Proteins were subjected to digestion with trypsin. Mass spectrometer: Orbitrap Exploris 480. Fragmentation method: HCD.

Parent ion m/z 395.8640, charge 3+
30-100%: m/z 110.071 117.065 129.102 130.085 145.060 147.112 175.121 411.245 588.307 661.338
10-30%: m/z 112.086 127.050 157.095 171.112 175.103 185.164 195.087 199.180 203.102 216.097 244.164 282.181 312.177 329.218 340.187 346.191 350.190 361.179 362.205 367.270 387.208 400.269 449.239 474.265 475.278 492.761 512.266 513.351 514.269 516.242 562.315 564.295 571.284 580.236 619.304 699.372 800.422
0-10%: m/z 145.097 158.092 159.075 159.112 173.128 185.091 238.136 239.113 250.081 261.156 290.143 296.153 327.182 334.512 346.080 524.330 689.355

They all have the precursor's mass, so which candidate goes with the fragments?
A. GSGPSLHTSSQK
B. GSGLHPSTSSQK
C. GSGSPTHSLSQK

Best fit: C

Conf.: 0.99
Fragment annotation: 147.112 = y1, 362.205 = y3, 475.278 = y4, 562.315 = y5, 699.372 = y6, 350.190 = y6++, 800.422 = y7, 449.239 = y8++, 492.761 = y9++, 145.060 = b2, 129.102 = y1-H2O, 130.085 = y1-NH3, 512.266 = y10-H2O++, 127.050 = b2-H2O, 117.065 = a2, 110.071 = H immonium